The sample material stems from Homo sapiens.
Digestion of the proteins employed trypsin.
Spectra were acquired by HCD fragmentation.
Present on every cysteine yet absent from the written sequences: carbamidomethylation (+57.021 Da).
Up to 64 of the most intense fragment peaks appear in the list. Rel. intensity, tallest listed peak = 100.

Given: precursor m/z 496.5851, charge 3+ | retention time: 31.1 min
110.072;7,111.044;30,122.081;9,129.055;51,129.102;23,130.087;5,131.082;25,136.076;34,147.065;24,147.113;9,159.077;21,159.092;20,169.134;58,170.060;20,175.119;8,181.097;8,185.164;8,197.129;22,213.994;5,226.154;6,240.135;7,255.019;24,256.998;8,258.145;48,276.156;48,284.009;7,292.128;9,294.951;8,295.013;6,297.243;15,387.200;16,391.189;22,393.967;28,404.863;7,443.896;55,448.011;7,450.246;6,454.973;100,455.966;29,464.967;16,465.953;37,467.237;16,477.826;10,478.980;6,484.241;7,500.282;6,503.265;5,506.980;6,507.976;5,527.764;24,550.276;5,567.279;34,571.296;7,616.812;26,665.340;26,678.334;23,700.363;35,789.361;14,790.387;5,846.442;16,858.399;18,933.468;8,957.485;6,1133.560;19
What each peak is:
* 147.113 = y1 +K
* 276.156 = y2 +E
* 391.189 = y3 +D
* 846.442 = y7
* 933.468 = y8 +S
* 467.237 = y8++
* 1133.560 = y10 +AE
* 567.279 = y10++
* 616.812 = y11++ +V
* 665.340 = y12++ +P
* 443.896 = y12+++
* 159.077 = b2 +AS
* 129.102 = y1-H2O
* 130.087 = y1-NH3
* 258.145 = y2-H2O
* 131.082 = a2
* 484.241 = int PVAES
First choice: ASPVAESPKVMDEK
ID confidence: very strong, 99%
PTMs: none
Elemental formula: C63H106N16O23S
Error: -0.2 ppm
Explained intensity: 33%
Protein: Polyhomeotic-like protein 1 (PHC1, P78364)
Order not shown by the fragments: A1-S2, A5-E6, P8-M11